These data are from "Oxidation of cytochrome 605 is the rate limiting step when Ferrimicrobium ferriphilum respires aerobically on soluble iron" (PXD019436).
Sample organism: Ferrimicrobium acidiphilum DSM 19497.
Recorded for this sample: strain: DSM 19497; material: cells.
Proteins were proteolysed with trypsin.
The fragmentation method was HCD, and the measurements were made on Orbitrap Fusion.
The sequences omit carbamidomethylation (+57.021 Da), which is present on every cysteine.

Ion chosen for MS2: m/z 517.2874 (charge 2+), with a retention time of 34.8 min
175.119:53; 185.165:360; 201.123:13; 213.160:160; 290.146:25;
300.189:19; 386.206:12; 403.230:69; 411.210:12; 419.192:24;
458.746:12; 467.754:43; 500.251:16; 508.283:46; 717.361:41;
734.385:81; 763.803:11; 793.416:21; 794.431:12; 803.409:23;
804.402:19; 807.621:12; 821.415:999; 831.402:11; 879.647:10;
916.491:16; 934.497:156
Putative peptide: VLSW[Dioxidation]IIDR (prob. 90%)
Mods: dioxidation on W4; Calculated monoisotopic mass: 1032.5604 Da; Error: -0.1 ppm; Protein: Phosphoenolpyruvate carboxykinase [GTP] (pckG, A0A0D8FW99); Position in protein: 503-510; Precursor neutral mass: 1032.560 Da; Order not fixed by the main ion series: W4-I5
Annotated peaks: 175.119 = y1 | 290.146 = y2 | 403.230 = y3 | 734.385 = y5 | 821.415 = y6 | 411.210 = y6++ | 934.497 = y7 | 467.754 = y7++ | 213.160 = b2 | 300.189 = b3 | 386.206 = y3-NH3 | 717.361 = y5-NH3 | 803.409 = y6-H2O | 916.491 = y7-H2O | 458.746 = y7-H2O++ | 500.251 = b4-H2O | 185.165 = a2 | 508.283 = prec-H2O++ | 201.123 = LS internal | 419.192 = LSW[Dioxidation] internal